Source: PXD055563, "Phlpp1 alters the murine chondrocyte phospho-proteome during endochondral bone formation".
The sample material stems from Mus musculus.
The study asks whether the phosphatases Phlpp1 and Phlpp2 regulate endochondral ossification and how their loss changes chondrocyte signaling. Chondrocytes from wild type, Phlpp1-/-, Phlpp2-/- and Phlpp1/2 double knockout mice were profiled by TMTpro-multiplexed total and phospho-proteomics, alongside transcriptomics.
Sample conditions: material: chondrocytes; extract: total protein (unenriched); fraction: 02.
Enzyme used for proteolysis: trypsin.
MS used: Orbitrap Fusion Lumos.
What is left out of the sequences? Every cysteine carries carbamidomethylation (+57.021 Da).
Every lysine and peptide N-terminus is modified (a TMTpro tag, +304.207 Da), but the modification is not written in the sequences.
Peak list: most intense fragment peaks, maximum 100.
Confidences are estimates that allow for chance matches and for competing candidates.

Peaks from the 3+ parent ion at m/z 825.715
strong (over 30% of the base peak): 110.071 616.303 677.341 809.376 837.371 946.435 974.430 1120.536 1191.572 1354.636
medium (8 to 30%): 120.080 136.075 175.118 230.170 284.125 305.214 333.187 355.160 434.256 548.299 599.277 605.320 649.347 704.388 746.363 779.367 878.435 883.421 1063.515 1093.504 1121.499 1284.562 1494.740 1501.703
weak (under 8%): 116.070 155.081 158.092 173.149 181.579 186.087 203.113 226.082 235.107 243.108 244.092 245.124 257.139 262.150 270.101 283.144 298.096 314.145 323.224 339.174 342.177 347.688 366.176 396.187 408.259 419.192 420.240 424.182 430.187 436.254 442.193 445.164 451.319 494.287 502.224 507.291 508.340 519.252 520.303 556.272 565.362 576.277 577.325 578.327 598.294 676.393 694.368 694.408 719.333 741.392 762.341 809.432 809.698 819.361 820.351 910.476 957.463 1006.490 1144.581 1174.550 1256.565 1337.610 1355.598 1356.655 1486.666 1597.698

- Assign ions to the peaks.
  837.371	b4
110.071	Imm-H
974.430	b5
1191.572	y12
1354.636	y13
946.435	a5
677.341	b3
1120.536	y11
616.303	y6
809.376	a4
1121.499	b6
779.367	y7
1501.703	y14
599.277	y6-17
1093.504	a6
548.299	b2
434.256	b1
175.118	y1
333.187	y3
649.347	a3
284.125	internal PGE
1284.562	b7
1063.515	y10
878.435	y8
355.160	internal PGEA
305.214	intact tag
136.075	Imm-Y
120.080	Imm-F
1355.598	b8
243.108	internal GGQ
1597.698	b11
298.096	internal CH
762.341	y7-17
155.081	internal PG
1256.565	a7
314.145	internal AGGQ
270.101	internal CH-28
1006.490	y9
186.087	internal GQ
262.150	y2
598.294	y6-18
342.177	internal GGQV
519.252	y5
245.124	y2-17
158.092	y1-17
226.082	internal NE-18
244.092	internal NE
442.193	internal PGEAS
445.164	internal CHF
235.107	internal YA
1174.550	y12-17
819.361	b4-18
502.224	y5-17
820.351	b4-17
520.303	a2

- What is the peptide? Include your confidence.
  ENECHFYAGGQVYPGEASR (prob. 0.99)

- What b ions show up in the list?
  b1, b2, b3, b4, b5, b6, b7, b8 and b11.